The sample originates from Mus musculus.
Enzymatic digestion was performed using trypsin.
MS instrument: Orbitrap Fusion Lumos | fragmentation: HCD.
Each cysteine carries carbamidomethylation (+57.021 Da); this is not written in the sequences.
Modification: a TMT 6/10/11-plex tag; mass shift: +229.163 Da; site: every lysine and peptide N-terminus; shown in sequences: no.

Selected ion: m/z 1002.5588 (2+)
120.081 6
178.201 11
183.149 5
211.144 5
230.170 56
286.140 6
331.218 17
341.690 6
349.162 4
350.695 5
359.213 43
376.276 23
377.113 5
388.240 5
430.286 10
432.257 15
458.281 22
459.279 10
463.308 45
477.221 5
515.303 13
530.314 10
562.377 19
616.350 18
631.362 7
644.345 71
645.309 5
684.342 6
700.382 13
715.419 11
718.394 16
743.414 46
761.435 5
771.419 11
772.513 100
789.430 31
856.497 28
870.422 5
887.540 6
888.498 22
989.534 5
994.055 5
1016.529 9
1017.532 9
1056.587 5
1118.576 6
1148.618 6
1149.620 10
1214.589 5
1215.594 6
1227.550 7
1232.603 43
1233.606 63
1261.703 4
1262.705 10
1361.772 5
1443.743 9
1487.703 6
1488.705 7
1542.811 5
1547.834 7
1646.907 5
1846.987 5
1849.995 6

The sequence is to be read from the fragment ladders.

The precursor, m/z 1002.5588 with charge state 2+, has neutral mass 2003.103 Da.

From the C-terminus, the y series, with water plus one proton (19.018) as its origin:
y1 376.276: +357.258 = K(+229.16)
y2 463.308: +87.032 = S
y3 562.377: +99.069 = V
y5 772.513: +210.136 = a gap (could be L/I + P, in either order)
y6 887.540: +115.027 = D
y8 1148.618: +261.078 = a gap (could be C(+57.02) + T, or M(+15.99) + N, in either order)
y9 1261.703: +113.085 = L/I
Intact peptide (MH+) less the final y ion: 742.41 = a stretch that the mass alone does not identify

Starting from a proton (1.007), the b series reads from the N-terminus:
b1 359.213: +358.206 = E with the terminal +229.16
b2 458.281: +99.068 = V
b3 515.303: +57.022 = G
b4 644.345: +129.042 = E
b5 743.414: +99.069 = V
b6 856.497: +113.083 = L/I
b7 1016.529: +160.032 = C(+57.02)
b9 1232.603: +216.074 = a gap (could be D + T, or E + S, in either order)

From b 1016.529, y 887.540 and the neutral mass: 101.05 = T

So far the sequence reads EVGEVLCTD[gap 210.136]VSK, with masses in place of the unread parts. Mass does not tell L from I, so L stands for either.

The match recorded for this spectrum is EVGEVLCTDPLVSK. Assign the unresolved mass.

210.136: PL, 210.137 by calculation
Whole peptide: calculated 2003.101 Da, measured 2003.103.

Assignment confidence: 0.99
Matched peaks: y5 (772.513) | b4 (644.345) | b9 iso1 (1233.606) | intact tag (230.170) | b5 (743.414) | y2 (463.308) | b1 (359.213) | b9 (1232.603) | b6 (856.497) | y1 (376.276) | b2 (458.281) | y3 (562.377) | a4 (616.350) | a1 (331.218) | b3 (515.303) | a5 (715.419) | a2 (430.286) | b7 iso1 (1017.532) | b7 (1016.529) | y9²⁺ (631.362) | b9-H2O iso1 (1215.594) | y8 (1148.618) | y6 (887.540) | int VGE (286.140) | int CTD (377.113) | int PL-CO (183.149) | b9-H2O (1214.589) | int PL (211.144) | y9 (1261.703)